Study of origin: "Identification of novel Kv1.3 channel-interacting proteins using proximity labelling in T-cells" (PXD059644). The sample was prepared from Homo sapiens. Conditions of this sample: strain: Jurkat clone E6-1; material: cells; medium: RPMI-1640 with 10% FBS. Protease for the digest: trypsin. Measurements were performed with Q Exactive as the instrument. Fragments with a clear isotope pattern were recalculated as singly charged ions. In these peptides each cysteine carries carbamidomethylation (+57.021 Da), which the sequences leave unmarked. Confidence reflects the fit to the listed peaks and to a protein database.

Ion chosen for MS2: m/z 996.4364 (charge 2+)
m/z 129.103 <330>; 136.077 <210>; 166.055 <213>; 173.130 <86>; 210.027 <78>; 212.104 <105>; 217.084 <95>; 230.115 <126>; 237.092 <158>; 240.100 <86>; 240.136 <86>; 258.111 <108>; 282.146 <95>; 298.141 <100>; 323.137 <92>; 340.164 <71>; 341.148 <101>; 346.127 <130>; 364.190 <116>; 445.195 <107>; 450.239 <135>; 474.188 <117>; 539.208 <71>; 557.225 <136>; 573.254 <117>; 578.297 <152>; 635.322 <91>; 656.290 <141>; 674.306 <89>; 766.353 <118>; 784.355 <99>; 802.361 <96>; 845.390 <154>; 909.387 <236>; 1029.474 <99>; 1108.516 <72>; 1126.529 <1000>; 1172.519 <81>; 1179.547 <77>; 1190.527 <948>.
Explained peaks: 166.055 y1 | 237.092 y2 | 282.146 internal-PPS | 298.141 b3-H2O | 346.127 internal-SEE | 445.195 b4 | 450.239 internal-PPSPA | 474.188 internal-SEEQ | 573.254 b5 | 656.290 b6-H2O | 674.306 b6 | 784.355 b7-H2O | 802.361 b7 | 845.390 y10-CH4SO | 909.387 y10 | 1029.474 y12-CH4SO | 1126.529 y13-CH4SO | 1172.519 y13-H2O | 1190.527 y13
First choice: VSEEQTQPPSPAGAGMSTAM[Oxidation], 0.75; VSEEQTQPPSPAGAGM[Oxidation]STAM, 0.15
Positional isomers that this scan does not fully resolve.
Protein: Gamma-interferon-inducible protein 16 (IFI16, Q16666)
Position in protein: 144-163
Protein's organism: Homo sapiens
Precursor neutral mass: 1990.858 Da